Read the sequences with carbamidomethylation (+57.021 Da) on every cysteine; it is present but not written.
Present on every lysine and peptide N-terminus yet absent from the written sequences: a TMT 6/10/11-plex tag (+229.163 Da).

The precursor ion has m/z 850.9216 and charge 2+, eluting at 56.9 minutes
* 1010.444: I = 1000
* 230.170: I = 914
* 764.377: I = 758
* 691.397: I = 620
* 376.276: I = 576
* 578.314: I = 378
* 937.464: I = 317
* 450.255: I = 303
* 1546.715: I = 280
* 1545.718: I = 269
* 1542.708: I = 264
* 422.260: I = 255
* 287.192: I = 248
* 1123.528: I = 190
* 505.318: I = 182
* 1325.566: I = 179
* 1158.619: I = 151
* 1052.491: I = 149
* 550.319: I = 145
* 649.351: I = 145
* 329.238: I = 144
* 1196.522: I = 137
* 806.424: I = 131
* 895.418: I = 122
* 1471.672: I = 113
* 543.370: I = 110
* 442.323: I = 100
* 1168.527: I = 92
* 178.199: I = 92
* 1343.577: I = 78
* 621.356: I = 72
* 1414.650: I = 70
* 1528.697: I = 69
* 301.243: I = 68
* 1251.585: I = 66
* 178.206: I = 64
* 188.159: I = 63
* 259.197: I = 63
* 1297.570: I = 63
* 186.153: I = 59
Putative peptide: GYQADMDWEK
Match probability: 0.99
Elemental formula: C70[13C]8H115N15[15N]2O23S; Share of listed intensity explained: 79%; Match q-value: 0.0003; Protein: Aldehyde oxidase 3 (Aox3, G3X982); Protein positions: 1140-1149
Peak identities: 376.28 (y1+), 505.32 (y2+), 691.40 (y3+), 806.42 (y4+), 937.46 (y5+), 1052.49 (y6+), 1123.53 (y7+), 1251.59 (y8+), 1414.65 (y9+), 287.19 (b1+), 450.26 (b2+), 578.31 (b3+), 649.35 (b4+), 764.38 (b5+), 895.42 (b6+), 1010.44 (b7+), 1196.52 (b8+), 1325.57 (b9+), 259.20 (a1+), 422.26 (a2+), 550.32 (a3+), 621.36 (a4+), 1168.53 (a8+), 1297.57 (a9+), 230.17 (cleaved tag)

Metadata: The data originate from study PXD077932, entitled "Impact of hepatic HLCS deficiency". This one is from Mus musculus. Experimental condition: run type: fraction series; material: liver; genotype: Hlcs floxed; time: 24 h fasted; tmt mix: eGFP-injected control and iCre-injected Hlcs liver knockout; fraction: 14. Protein digestion was performed with trypsin. Peptides were fragmented with HCD and the spectra were recorded on Orbitrap Fusion Lumos.